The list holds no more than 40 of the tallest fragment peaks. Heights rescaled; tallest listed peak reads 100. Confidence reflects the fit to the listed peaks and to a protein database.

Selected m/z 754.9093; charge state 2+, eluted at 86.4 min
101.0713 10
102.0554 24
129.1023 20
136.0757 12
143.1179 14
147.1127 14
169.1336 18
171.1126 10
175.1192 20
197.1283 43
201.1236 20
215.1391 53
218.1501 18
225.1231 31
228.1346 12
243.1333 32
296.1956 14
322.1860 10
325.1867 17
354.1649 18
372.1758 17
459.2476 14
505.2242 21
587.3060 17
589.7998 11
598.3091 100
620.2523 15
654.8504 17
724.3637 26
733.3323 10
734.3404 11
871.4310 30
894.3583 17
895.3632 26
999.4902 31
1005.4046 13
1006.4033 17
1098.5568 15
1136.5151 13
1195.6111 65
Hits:
* LSLPVQFHQHFR (confidence 99%)
Modified residues: none; Formula: C71H105N21O16; Explained intensity: 55%; Protein match: Ryanodine receptor 1 (Ryr1, E9PZQ0)
Peaks accounted for: y9++ (598.3091); y9 (1195.6111); internal PV (197.1283); y7 (999.4902); y6 (871.4310); y5 (724.3637); y1 (175.1192); b2 (201.1236); internal PV-CO (169.1336); y10++ (654.8504); y4 (587.3060); internal PVQ (325.1867); y8 (1098.5568); y3 (459.2476); b3-H2O (296.1956); internal VQ (228.1346); y9-NH3++ (589.7998); y2 (322.1860); immonium Q (101.0713)
Likely also present: ELELQC[+57.0215]LDGDDAK (2+), giving y1 (147.1127); y2 (218.1501); b2 (243.1333); b3 (372.1758); y5 (505.2242); y6 (620.2523); y7 (733.3323)

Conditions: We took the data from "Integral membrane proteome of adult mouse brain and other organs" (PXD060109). The sample under study is from Mus musculus. Recorded for this sample: genotype: wild type; material: skeletal muscle; extract: integral membrane fraction (carbonate-extracted); time: adult. Protein cleavage by trypsin.